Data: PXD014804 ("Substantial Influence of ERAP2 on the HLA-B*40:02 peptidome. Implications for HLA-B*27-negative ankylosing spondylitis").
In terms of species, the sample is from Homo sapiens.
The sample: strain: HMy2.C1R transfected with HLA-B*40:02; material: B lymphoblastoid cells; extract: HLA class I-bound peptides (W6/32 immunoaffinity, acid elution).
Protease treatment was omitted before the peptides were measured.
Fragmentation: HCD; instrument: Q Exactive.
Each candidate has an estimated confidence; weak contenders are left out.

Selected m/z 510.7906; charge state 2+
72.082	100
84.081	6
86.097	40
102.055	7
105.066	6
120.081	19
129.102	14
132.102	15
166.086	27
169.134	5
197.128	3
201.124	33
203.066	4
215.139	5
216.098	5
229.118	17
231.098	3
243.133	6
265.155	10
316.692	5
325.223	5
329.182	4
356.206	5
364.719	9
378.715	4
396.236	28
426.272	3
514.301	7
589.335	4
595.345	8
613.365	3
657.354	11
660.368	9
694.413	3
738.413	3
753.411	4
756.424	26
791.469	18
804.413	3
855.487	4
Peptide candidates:
1. IEKASQVVF (confidence 95%)
Error: +1.5 ppm
Bond coverage: 4 of 8
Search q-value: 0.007
Stretches of unproven order: I1-E2, K3-Q6
Marked peaks:
imm(V)	72.082
imm(K-NH3)	84.081
imm(L/I)	86.097
imm(E)	102.055
imm(F)	120.081
y1	166.086
a2	215.139
internal-SQ	216.098
b2	243.133
y2	265.155
b6++	329.182
b7++	378.715
b6	657.354
b7-H2O	738.413
b7	756.424
b8	855.487